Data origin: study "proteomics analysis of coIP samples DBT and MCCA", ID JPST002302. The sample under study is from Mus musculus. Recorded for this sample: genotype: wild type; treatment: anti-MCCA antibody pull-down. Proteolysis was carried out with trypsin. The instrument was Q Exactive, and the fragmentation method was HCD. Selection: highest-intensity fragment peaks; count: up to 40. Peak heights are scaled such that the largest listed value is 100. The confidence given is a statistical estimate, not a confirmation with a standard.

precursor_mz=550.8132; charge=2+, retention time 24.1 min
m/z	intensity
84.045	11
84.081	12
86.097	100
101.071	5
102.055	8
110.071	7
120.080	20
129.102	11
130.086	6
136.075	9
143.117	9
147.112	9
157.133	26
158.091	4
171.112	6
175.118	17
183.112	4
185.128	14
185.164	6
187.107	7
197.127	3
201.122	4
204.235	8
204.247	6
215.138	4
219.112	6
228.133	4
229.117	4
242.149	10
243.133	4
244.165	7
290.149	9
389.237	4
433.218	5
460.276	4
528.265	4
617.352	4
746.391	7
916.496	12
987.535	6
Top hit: (+26)-TTPTTLALEK
Estimated confidence: likely, 75%
Competing matches: anything else (unlikely, 25%)
Assignments: y1 (147.112); y3 (389.237); y4 (460.276); b2 (229.117); b5 (528.265); y1-H2O (129.102); y1-NH3 (130.086); a2 (201.122); imm(E-H2O) (84.045); imm(K-NH3) (84.081); imm(L/I) (86.097); imm(E) (102.055)